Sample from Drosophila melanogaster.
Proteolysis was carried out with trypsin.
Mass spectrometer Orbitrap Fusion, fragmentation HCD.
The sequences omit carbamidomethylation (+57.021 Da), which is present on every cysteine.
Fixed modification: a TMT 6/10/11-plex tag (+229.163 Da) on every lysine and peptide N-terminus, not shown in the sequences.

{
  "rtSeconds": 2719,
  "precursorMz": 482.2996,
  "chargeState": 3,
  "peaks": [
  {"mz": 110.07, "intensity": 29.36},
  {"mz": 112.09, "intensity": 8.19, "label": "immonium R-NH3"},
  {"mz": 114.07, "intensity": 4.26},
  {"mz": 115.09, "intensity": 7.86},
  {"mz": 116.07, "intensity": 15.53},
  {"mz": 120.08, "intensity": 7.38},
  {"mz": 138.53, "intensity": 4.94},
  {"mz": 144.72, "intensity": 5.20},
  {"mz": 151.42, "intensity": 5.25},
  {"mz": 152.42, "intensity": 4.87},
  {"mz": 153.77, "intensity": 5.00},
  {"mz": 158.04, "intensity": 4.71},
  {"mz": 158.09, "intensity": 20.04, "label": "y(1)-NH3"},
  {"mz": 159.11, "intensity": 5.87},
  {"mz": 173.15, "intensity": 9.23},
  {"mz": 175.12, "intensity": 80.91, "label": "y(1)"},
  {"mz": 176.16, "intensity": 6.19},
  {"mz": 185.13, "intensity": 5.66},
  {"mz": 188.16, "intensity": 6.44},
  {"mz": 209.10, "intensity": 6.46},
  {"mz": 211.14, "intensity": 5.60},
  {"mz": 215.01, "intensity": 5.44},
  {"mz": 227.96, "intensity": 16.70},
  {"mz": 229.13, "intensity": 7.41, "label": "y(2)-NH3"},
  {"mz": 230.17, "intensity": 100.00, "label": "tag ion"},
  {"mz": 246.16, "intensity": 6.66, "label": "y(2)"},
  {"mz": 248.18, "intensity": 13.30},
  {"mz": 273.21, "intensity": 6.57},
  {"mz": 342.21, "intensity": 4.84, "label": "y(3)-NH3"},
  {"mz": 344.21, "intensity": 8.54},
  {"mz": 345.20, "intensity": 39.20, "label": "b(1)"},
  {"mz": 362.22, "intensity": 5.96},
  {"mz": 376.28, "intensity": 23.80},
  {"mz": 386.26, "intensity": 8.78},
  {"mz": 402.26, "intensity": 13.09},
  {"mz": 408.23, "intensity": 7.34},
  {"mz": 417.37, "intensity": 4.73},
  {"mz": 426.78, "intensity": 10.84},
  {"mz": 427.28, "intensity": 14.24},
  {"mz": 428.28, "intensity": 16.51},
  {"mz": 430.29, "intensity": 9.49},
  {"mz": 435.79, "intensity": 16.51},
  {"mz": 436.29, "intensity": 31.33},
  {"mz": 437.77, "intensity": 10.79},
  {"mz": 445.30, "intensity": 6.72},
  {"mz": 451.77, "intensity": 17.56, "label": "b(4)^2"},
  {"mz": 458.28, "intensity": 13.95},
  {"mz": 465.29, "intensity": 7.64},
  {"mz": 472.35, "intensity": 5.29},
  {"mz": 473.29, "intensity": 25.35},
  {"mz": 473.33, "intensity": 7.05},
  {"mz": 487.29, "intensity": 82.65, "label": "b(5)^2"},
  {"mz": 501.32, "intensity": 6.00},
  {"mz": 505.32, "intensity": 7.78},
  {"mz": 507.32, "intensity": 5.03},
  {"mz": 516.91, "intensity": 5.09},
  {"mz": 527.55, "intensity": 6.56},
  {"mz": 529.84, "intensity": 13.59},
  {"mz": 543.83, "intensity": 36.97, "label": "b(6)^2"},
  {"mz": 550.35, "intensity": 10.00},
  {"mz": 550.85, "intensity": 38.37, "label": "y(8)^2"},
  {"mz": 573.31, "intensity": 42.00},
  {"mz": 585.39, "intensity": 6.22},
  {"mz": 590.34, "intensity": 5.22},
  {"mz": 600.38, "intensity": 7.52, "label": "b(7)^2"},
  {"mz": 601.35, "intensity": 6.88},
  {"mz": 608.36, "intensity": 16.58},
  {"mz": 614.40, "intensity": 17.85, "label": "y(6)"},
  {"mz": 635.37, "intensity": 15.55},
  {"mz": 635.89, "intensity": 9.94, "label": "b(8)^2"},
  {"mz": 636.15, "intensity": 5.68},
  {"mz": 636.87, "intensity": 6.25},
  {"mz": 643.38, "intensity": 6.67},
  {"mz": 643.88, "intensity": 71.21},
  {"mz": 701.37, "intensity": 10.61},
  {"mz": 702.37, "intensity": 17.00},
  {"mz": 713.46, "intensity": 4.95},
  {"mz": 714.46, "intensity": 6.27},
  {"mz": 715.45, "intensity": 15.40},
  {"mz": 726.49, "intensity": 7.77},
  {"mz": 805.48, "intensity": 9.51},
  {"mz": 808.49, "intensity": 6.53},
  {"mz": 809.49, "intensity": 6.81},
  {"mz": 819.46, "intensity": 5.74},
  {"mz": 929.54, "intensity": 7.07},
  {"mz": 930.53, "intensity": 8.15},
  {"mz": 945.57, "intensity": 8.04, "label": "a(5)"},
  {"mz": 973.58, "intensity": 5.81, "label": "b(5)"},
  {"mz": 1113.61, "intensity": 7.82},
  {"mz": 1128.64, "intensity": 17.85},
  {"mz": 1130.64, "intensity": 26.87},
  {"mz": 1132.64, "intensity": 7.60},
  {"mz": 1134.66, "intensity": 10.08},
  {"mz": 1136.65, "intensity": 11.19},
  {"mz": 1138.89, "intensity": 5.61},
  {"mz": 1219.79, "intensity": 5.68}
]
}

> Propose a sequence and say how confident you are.
DKEAAIIAR
Conf.: 98%
Runners-up: nothing close